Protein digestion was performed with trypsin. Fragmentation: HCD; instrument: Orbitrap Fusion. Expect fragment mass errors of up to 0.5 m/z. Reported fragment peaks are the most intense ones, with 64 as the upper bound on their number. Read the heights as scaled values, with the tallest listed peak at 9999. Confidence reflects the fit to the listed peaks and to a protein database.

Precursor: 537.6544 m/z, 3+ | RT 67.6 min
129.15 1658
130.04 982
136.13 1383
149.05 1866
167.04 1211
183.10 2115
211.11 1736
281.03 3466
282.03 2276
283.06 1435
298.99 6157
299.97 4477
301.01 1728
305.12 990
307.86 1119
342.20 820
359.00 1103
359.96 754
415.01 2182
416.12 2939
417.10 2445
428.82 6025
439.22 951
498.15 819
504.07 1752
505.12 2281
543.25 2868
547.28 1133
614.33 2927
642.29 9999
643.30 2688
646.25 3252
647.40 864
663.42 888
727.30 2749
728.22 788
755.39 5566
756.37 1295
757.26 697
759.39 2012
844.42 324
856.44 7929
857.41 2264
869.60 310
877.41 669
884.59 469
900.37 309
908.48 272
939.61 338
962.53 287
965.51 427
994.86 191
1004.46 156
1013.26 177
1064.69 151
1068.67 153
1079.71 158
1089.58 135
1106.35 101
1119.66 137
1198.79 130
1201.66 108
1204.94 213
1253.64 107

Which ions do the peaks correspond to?
  642.29 b6
  856.44 y8
  428.82 y8(2+)
  755.39 b7 or y14(2+)
  646.25 y6
  614.33 a6
  543.25 b5
  643.30 b6 M+1
  857.41 y8 M+1
  759.39 y7
  504.07 y14(3+)
  547.28 y5
  305.12 y3
  647.40 y6 M+1
  965.51 b9
  1068.67 y10
  1064.69 b10

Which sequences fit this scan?
TRDGLVIPLVELSAK, confident

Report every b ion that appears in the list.
b5, b6, b9 and b10.

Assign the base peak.
Ion b6 is the peak at m/z 642.29: the first 6 residues (TRDGLV), charge 1+.

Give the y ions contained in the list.
y3, y5, y6, y7, y8, y10 and y14.

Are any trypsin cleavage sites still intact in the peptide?
After R2; 1 in total.